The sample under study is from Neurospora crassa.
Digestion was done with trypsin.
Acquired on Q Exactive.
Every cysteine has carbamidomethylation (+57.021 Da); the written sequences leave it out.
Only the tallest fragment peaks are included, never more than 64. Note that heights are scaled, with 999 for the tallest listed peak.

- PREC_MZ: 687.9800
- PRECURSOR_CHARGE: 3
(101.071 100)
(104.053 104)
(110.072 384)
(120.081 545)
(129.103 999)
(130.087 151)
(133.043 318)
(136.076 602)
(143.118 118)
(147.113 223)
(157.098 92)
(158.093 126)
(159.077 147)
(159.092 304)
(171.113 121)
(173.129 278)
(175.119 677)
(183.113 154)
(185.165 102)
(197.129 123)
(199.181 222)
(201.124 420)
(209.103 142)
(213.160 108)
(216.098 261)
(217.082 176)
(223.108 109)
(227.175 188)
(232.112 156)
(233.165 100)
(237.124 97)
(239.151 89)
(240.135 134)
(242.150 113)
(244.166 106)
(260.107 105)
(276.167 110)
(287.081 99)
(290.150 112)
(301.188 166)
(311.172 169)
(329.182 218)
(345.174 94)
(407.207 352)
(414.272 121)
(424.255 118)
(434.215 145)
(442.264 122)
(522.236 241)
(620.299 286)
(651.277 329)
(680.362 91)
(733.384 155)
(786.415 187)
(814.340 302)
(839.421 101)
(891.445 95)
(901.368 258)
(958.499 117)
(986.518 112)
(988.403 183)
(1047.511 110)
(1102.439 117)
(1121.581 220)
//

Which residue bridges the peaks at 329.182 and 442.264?
Measured gap 113.082 versus residue mass 113.084: a match to leucine or isoleucine (L/I).

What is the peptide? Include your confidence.
  LSAGLIGSCTNSSYEDMTR - 99%

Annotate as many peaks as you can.
ion	m/z
immonium M	104.05
immonium C(cam)	133.04
immonium Y	136.08
y(1)-NH3	158.09
a(2)	173.13
y(1)	175.12
b(2)-H2O	183.11
b(2)	201.12
SAG internal	216.10
AGL internal	242.15
a(3)	244.17
y(2)	276.17
a(4)	301.19
b(4)-H2O	311.17
b(4)	329.18
y(3)	407.21
a(5)	414.27
b(5)-H2O	424.26
b(5)	442.26
y(4)	522.24
y(5)	651.28
y(6)	814.34
y(7)	901.37
y(8)	988.40
y(9)	1102.44

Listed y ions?
y1, y2, y3, y4, y5, y6, y7, y8 and y9.

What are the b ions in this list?
b2, b4 and b5.

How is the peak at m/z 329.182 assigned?
m/z 329.182 is assigned as b(4), that is, the first 4 residues (LSAG), charge 1+.